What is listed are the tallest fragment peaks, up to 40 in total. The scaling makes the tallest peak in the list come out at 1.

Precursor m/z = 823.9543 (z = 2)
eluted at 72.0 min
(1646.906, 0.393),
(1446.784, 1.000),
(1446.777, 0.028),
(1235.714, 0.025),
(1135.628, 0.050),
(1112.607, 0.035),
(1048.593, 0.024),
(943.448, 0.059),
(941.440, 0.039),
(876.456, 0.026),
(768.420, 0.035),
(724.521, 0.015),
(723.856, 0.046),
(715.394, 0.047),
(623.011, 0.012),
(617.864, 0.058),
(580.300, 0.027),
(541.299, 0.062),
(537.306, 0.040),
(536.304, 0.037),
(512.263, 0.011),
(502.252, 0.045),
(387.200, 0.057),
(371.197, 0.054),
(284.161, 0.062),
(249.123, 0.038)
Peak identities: 1446.784 -> y13, 617.864 -> y11^2, 1135.628 -> y10, 715.394 -> y13-NH3^2, 536.304 -> y4, 1048.593 -> y9, 512.263 -> b5
ID: SIPDVSGLDKVEFLK 75%
Measured neutral mass: 1645.894 Da

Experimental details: organism=Flavobacterium johnsoniae. Recorded for this sample: medium: CYE medium. Proteins were digested with trypsin. Measured on timsTOF Pro.